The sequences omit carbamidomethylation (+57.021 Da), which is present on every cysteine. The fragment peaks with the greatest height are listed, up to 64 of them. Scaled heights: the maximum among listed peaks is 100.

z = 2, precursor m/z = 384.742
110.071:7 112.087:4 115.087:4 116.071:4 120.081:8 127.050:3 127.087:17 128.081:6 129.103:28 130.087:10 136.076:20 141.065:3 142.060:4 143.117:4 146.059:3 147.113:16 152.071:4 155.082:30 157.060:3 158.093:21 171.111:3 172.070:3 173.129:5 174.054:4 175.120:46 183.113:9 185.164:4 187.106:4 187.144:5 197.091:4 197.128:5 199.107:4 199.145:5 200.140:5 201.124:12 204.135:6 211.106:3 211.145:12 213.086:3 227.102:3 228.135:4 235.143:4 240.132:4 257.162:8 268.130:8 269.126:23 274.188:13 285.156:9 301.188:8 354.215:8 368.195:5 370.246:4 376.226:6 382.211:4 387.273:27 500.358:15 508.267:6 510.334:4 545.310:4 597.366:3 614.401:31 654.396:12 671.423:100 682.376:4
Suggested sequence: PGNIIVR - 0.99
Formula: C34H61N11O9
Monoisotopic mass: 767.4654 Da
Intensity explained: 59%
Bond coverage: 6 of 6
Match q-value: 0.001
Measured neutral mass: 767.469 Da
Cleavage: one end was not made by the enzyme
Peak identities:
Imm-R-NH3 112.087
a2 127.087
b2 155.082
y1-NH3 158.093
y1 175.120
internal NI-CO 200.140
internal NI 228.135
y2-NH3 257.162
b3 269.126
y2 274.188
internal GNI 285.156
a4 354.215
y3-NH3 370.246
precursor-NH3++ 376.226
b4 382.211
y3 387.273
y4 500.358
y5 614.401
y6-NH3 654.396
y6 671.423

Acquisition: The proteins had been digested by trypsin. Setup: Q Exactive HF-X, HCD.